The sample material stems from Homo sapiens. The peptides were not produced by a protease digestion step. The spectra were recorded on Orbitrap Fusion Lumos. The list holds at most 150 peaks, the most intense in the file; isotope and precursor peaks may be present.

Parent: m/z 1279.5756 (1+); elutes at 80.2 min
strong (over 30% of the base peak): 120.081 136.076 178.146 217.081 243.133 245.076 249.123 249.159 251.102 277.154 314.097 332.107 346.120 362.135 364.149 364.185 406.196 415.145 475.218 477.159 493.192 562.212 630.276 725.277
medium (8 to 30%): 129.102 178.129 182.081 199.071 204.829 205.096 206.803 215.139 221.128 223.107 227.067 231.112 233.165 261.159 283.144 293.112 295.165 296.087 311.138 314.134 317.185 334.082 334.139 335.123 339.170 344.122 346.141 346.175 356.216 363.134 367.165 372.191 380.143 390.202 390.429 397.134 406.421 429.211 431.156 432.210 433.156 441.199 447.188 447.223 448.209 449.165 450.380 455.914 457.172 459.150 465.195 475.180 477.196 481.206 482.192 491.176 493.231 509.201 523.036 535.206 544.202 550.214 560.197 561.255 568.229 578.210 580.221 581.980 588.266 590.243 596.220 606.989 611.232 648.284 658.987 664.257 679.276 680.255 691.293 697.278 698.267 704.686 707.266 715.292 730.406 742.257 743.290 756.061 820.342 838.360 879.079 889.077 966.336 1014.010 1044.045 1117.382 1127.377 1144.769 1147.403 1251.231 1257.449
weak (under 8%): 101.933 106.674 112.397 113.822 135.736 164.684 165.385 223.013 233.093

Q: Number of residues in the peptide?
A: It contains 10 residues.

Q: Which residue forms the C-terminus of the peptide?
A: Tyrosine, Y.

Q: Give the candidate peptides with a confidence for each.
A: FTDESYLELY
Certainty: near certain, 99%

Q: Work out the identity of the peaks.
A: [(182.081, "y1"), (295.165, "y2"), (249.123, "b2"), (364.149, "b3"), (493.192, "b4"), (580.221, "b5"), (743.290, "b6"), (277.154, "y2-H2O"), (406.196, "y3-H2O"), (562.212, "b5-H2O"), (725.277, "b6-H2O"), (838.360, "b7-H2O"), (221.128, "a2"), (465.195, "a4"), (715.292, "a6"), (120.081, "Imm-F"), (136.076, "Imm-Y")]